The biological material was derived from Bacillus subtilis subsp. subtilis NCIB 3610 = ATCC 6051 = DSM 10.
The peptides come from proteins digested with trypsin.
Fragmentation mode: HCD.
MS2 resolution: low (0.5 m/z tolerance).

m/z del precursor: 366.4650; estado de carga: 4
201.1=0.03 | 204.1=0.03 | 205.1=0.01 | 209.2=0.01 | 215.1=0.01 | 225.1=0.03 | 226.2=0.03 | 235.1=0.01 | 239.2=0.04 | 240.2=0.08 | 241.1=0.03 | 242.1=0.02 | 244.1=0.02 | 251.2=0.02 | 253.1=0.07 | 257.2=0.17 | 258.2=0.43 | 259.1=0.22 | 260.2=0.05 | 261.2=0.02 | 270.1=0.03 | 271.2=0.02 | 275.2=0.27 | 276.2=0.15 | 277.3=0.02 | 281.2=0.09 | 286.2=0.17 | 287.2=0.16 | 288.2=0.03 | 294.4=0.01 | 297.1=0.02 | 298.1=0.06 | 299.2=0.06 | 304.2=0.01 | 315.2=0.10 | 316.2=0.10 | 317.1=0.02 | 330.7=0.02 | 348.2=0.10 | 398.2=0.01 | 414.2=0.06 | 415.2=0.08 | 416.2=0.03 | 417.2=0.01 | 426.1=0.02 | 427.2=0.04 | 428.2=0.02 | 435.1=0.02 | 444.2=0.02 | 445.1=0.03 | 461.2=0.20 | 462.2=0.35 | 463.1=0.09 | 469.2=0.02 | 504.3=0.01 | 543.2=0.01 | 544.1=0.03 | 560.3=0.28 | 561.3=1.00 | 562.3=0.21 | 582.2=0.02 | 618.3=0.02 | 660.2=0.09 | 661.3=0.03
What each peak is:
469.2: y4
561.3: y10^2+
201.1: a2
315.2: a3
Best candidate: EVNKPTLVIAHNK (prob. 90%)
Mods: none
Elemental formula: C65H111N19O19
Precursor mass error: +0.4 ppm
Bond coverage: 2 of 12
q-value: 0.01
Protein: UvrABC system protein B (uvrB, P37954)
Protein's organism: Bacillus subtilis
Neutral mass: 1461.831 Da